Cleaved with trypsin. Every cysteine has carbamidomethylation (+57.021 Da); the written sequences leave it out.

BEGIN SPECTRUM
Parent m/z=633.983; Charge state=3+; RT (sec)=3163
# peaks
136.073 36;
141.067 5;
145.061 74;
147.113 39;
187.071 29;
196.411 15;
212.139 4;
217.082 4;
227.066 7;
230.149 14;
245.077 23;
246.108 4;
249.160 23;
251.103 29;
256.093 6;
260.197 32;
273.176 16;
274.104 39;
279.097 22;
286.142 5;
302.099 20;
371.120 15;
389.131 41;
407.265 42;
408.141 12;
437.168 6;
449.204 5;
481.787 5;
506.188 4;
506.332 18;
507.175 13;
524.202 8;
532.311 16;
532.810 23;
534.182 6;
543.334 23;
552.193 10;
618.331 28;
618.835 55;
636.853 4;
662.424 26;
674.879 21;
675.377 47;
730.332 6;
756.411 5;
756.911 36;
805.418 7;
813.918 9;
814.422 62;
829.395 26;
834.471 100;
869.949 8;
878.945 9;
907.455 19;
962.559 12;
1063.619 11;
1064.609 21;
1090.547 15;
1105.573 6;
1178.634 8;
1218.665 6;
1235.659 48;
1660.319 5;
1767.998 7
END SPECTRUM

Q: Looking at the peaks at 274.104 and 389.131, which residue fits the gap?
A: Peak-to-peak difference 115.027; matches asparagine (N) with deamidation, residue mass 115.027.

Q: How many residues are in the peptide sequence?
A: Peptide length = 18 residues.

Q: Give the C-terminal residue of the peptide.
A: Lysine (K)

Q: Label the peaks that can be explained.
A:
834.47 → y8
145.06 → b2
1235.66 → y12
407.27 → y3
389.13 → b4
147.11 → y1
274.10 → b3
136.07 → Imm-Y
260.20 → y2
251.10 → int. N(deam)Y-CO
187.07 → int. GE
618.33 → y12++
662.42 → y6
245.08 → int. EN(deam)
279.10 → int. N(deam)Y
674.88 → y13++
302.10 → int. GEN(deam)
506.33 → y4
532.31 → y10++
371.12 → b4-H2O
230.15 → int. TK
962.56 → y9
408.14 → int. EN(deam)Y
1063.62 → y10
552.19 → b5
813.92 → y15++
524.20 → a5
1178.63 → y11
805.42 → y15-NH3++
227.07 → int. EN(deam)-H2O
534.18 → b5-H2O
256.09 → b3-H2O
286.14 → int. IGD
481.79 → y9++
756.41 → y14++
449.20 → int. N(deam)YIG
212.14 → int. TK-H2O
217.08 → int. DT
246.11 → a3

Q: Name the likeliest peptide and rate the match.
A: SGEN(deam)YIGDTKGDGVVFLK
Assignment confidence: 99%